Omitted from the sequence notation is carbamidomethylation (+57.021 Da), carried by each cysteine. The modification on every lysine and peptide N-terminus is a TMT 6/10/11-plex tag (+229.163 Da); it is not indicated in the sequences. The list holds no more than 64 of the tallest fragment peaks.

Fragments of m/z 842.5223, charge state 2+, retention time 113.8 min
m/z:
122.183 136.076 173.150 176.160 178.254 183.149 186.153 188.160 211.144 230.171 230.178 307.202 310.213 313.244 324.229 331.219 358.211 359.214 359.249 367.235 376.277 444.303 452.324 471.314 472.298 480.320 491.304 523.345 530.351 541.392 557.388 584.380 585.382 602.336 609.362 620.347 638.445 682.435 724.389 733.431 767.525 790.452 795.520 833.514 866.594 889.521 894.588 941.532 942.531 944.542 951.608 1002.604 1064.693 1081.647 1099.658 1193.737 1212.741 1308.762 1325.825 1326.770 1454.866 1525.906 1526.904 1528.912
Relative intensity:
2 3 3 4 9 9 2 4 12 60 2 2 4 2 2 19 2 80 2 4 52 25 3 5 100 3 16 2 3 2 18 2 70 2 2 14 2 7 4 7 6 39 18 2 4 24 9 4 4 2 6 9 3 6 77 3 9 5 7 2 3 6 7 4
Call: ELLPLVGLEDK (99%)
Mods: only the fixed ones
Theoretical neutral mass: 1683.0224 Da
Share of listed intensity explained: 89%
Bonds covered: 10 of 10
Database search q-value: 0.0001
Precursor neutral mass: 1683.030 Da
Peak annotations: 183.149 -> int(LP-CO), 211.144 -> int(LP), 230.171 -> whole tag, 310.213 -> int(PLV), 324.229 -> int(LLP), 331.219 -> a1, 359.214 -> b1, 359.249 -> y1-NH3, 367.235 -> int(PLVG), 376.277 -> y1, 444.303 -> a2, 472.298 -> b2, 480.320 -> int(PLVGL), 491.304 -> y2, 557.388 -> a3, 585.382 -> b3, 602.336 -> y3-H2O, 609.362 -> int(PLVGLE), 620.347 -> y3, 682.435 -> b4, 733.431 -> y4, 767.525 -> a5, 790.452 -> y5, 795.520 -> b5, 833.514 -> precursor-H2O++, 866.594 -> a6, 889.521 -> y6, 894.588 -> b6, 951.608 -> b7, 1002.604 -> y7, 1064.693 -> b8, 1081.647 -> y8-H2O, 1099.658 -> y8, 1193.737 -> b9, 1212.741 -> y9, 1308.762 -> b10, 1325.825 -> y10

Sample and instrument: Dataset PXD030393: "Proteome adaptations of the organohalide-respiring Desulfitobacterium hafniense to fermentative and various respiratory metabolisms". The origin of the sample is Desulfitobacterium hafniense DCB-2. Sample details: strain: DCB-2; material: cells; extract: OFF-Gel peptide fraction; fraction: 01. Protein digestion was performed with trypsin. The mass spectrometer used was Orbitrap Fusion Lumos, with HCD as the fragmentation method.